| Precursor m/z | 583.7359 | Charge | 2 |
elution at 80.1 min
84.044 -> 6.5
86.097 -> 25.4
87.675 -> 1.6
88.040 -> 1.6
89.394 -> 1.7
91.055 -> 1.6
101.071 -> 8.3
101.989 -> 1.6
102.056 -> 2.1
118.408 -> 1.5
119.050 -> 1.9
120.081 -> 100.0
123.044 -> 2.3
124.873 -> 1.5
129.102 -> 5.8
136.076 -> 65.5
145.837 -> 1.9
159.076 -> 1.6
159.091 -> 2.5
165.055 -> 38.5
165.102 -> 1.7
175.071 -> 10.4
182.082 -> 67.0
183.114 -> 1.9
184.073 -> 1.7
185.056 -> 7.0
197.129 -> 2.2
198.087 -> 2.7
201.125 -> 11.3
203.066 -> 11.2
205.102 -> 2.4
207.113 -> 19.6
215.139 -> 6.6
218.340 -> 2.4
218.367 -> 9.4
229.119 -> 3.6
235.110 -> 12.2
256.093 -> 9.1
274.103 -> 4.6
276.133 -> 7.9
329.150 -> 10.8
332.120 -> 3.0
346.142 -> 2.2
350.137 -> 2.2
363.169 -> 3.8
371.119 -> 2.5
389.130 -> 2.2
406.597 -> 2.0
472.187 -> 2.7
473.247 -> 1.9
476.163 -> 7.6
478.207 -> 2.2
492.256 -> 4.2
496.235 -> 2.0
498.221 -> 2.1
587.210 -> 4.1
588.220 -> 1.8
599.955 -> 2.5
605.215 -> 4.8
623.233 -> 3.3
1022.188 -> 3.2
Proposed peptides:
#1 DSADSFQSFY, probability 99%
Modifications: none
Molecular formula: C52H67N11O20
Calculated monoisotopic mass: 1165.4564 Da
Precursor error: +0.7 ppm
Matched intensity: 69%
Backbone bonds with an ion: 7 of 9
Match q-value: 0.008
Protein match: Syntaxin-binding protein 1 (STXBP1, P61764)
Position in protein: 148-157
Protein's organism: Homo sapiens
Order not fixed by the main ion series: D1-S2, Q7-S8
Annotated peaks:
* 84.044 = Q-NH3 immonium
* 88.040 = a(1)
* 101.071 = Q immonium
* 120.081 = F immonium
* 136.076 = Y immonium
* 159.076 = int. SA
* 175.071 = a(2)
* 182.082 = y(1)
* 185.056 = b(2)-H2O
* 203.066 = b(2)
* 207.113 = int. SF-CO
* 235.110 = int. SF
* 256.093 = b(3)-H2O
* 274.103 = b(3)
* 276.133 = int. FQ
* 329.150 = y(2)
* 350.137 = int. DSF
* 363.169 = int. SFQ
* 371.119 = b(4)-H2O
* 389.130 = b(4)
* 476.163 = b(5)
* 605.215 = b(6)-H2O
* 623.233 = b(6)

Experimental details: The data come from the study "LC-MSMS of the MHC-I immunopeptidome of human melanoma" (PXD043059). The sample was obtained from Homo sapiens. Sample conditions: extract: MHC class I immunoprecipitated peptides. Protease: none. MS instrument: orbitrap.